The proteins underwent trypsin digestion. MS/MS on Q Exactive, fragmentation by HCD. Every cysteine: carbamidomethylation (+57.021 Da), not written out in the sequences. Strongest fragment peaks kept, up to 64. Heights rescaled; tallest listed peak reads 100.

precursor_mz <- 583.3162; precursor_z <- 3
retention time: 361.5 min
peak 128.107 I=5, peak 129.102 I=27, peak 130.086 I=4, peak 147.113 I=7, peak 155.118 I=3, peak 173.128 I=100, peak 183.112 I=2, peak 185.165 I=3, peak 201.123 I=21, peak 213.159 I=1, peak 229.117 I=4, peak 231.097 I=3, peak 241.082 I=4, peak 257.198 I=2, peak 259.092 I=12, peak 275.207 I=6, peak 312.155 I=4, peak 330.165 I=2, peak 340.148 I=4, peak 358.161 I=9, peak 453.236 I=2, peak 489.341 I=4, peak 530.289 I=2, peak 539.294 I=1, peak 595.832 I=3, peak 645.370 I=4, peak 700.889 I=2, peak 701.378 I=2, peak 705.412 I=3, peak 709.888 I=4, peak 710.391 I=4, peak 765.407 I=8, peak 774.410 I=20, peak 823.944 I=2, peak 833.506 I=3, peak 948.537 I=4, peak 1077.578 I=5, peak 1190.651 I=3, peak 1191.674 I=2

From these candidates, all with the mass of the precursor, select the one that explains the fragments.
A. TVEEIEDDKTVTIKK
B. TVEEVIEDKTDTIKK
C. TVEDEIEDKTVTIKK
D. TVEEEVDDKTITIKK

Candidate B. The counts of b and y ions that match are 9 for A, 16 for B, 8 for C and 9 for D.

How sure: 99%
What each peak is: 129.102: y1-H2O, 130.086: y1-NH3, 147.113: y1, 173.128: a2, 183.112: b2-H2O, 185.165: internal VI-CO, 201.123: b2, 213.159: internal VI, 229.117: internal VE, 231.097: internal EE-CO, 241.082: internal EE-H2O, 257.198: y2-H2O, 259.092: internal EE, 275.207: y2, 312.155: b3-H2O, 330.165: b3, 340.148: internal VEE-H2O, 358.161: internal VEE, 489.341: y4, 530.289: y9-H2O++, 539.294: y9++, 595.832: y10++, 645.370: y11++, 700.889: y12-H2O++, 701.378: y12-NH3++, 705.412: y6, 709.888: y12++, 710.391: y12++ isotope, 765.407: y13-H2O++, 774.410: y13++, 823.944: y14++, 833.506: y7, 948.537: y8, 1077.578: y9, 1190.651: y10